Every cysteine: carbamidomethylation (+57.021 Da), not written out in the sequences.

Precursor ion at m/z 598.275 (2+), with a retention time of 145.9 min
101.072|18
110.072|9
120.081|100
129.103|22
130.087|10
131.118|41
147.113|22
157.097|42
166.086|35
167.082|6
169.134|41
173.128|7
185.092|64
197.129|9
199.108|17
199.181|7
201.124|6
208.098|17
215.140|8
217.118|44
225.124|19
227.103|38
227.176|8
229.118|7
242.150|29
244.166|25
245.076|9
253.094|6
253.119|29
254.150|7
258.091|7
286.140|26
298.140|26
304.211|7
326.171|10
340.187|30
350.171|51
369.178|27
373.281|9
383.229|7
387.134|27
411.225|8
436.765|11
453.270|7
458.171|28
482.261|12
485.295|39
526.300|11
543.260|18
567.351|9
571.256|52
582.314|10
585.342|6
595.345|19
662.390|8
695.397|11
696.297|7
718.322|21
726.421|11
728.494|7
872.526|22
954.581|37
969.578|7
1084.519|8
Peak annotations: y1 at 166.086 | y2 at 253.119 | y3 at 350.171 | b2 at 258.091 | b3 at 387.134 | b4 at 458.171 | b5 at 571.256 | b6 at 718.322 | a5 at 543.260 | internal PEA at 298.140 | internal PEAL at 411.225 | immonium Q at 101.072 | immonium F at 120.081
Peptide matches:
1) CPEALFQPSF	50%
2) CPEAIFQPSF	50%
Mass alone cannot separate the I and L versions.

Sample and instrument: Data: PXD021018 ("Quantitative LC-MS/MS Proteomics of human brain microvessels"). Biological source: Homo sapiens. Sample details: material: brain microvessels; extract: tryptic peptides (FASP). enzyme=trypsin. Setup: Q Exactive HF, HCD.